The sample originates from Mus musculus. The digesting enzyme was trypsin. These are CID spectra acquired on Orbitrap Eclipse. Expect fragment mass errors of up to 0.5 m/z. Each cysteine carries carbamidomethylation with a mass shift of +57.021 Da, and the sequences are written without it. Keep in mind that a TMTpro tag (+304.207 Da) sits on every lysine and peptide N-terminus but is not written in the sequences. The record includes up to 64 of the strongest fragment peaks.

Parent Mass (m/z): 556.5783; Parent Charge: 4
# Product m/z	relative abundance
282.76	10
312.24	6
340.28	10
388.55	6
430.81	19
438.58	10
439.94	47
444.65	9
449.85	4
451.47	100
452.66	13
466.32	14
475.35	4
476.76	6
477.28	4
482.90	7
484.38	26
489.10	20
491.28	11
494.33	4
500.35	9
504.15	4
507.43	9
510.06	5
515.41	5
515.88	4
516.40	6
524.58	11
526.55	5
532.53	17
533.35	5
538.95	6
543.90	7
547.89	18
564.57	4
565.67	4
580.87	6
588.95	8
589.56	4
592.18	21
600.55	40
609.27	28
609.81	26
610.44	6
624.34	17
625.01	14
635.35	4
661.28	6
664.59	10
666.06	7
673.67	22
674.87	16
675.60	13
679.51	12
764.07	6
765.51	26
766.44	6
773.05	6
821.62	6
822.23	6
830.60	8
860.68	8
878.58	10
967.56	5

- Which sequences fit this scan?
  ISEMIQGLATPVDLK
Probability correct: 99%

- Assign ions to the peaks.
  m/z 282.76: y2^2+
m/z 340.28: y3^2+
m/z 438.58: y5^2+
m/z 439.94: b5^2+
m/z 451.47: y1
m/z 452.66: y1 isotope
m/z 489.10: y6^2+
m/z 524.58: y7^2+
m/z 532.53: b7^2+
m/z 564.57: y2
m/z 588.95: b8^2+
m/z 600.55: y9-H2O^2+
m/z 609.81: y9^2+
m/z 624.34: b9^2+
m/z 664.59: y10-H2O^2+
m/z 673.67: y10^2+
m/z 679.51: y3
m/z 765.51: b4
m/z 766.44: b4 isotope
m/z 773.05: b12^2+
m/z 830.60: b13^2+
m/z 878.58: b5

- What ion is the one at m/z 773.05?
  The peak at m/z 773.05 comes from b12^2+, that is, the first 12 residues (ISEMIQGLATPV), charge 2+.

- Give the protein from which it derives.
  Integrator complex subunit 7 (Ints7, Q7TQK1), residues 180 to 194.

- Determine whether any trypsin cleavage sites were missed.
  The peptide contains none.